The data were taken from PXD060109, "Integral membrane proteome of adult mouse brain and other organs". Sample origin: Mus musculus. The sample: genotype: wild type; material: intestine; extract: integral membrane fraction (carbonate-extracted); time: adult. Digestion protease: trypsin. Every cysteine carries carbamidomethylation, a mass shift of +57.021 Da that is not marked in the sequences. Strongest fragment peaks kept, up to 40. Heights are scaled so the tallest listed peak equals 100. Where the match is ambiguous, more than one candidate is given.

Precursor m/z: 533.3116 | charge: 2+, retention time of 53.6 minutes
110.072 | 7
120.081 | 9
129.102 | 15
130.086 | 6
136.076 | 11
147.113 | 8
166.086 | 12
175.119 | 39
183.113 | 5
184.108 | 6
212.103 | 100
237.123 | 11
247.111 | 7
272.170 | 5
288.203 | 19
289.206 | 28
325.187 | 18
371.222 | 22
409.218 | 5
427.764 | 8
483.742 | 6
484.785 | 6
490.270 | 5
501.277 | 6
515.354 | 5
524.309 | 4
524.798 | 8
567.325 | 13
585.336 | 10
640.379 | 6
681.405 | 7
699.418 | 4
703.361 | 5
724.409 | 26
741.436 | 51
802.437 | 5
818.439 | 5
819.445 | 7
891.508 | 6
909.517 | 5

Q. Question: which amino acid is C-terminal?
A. R = arginine.

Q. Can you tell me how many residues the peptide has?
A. Number of residues: 9.

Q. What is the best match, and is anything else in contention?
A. PNIPEAIRR
Reliability: high, 95%

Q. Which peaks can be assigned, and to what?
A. 175.119 [y1], 184.108 [a2], 212.103 [b2], 325.187 [b3], 371.222 [y6++], 427.764 [y7++], 484.785 [y8++], 524.309 [precursor-H2O++], 524.798 [precursor-NH3++], 567.325 [int PEAIR], 724.409 [y6-NH3], 741.436 [y6], 891.508 [b8]

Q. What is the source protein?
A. Erlin-2 (Erlin2, Q8BFZ9), residues 173 to 181.

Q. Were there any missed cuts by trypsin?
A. The count is 1, after R8.